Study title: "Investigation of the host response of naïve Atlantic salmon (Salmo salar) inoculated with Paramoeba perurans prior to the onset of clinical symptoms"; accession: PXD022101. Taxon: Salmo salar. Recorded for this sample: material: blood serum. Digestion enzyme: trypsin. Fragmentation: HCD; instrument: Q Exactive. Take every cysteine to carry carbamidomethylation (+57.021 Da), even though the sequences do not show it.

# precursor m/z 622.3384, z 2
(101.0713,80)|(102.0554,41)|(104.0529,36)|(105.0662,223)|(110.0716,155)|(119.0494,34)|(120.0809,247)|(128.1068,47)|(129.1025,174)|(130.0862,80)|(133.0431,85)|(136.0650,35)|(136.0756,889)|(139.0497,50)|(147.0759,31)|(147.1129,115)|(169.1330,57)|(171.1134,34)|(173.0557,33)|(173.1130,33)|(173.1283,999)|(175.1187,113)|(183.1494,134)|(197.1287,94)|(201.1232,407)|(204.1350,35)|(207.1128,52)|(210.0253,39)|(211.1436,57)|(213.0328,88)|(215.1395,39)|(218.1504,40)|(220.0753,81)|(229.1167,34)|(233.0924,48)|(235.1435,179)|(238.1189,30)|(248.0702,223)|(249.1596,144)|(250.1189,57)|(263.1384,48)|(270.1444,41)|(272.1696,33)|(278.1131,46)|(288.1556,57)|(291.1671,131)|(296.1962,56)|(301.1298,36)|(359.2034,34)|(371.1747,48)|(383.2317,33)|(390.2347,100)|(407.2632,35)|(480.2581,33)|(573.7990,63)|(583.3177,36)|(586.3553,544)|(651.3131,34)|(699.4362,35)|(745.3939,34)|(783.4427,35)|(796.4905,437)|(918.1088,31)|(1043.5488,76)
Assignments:
y1	147.1129
y2	204.1350
y3	291.1671
y4	390.2347
y6	586.3553
y7	699.4362
y8	796.4905
y10	1043.5488
b2	201.1232
b3	288.1556
y1-H2O	129.1025
y1-NH3	130.0862
b3-H2O	270.1444
a2	173.1283
internal PV-CO	169.1330
internal PI-CO	183.1494
internal PV	197.1287
internal PI	211.1436
internal SC-CO	220.0753
internal SC	248.0702
internal PVV	296.1962
internal CPI	371.1747
internal PVVS	383.2317
internal PIPV	407.2632
immonium C(cam)	133.0431
Interpretation: TVSCPIPVVSGK
How sure: 0.99
Other contenders: none in contention
Elemental formula: C54H94N14O17S | Theoretical neutral mass: 1242.6642 Da | Share of listed intensity explained: 56% | Bond coverage: 9 of 11 | Neutral mass: 1242.662 Da | Peptide ends: one end was not made by the enzyme | Order not shown by the fragments: T1-V2, P7-V8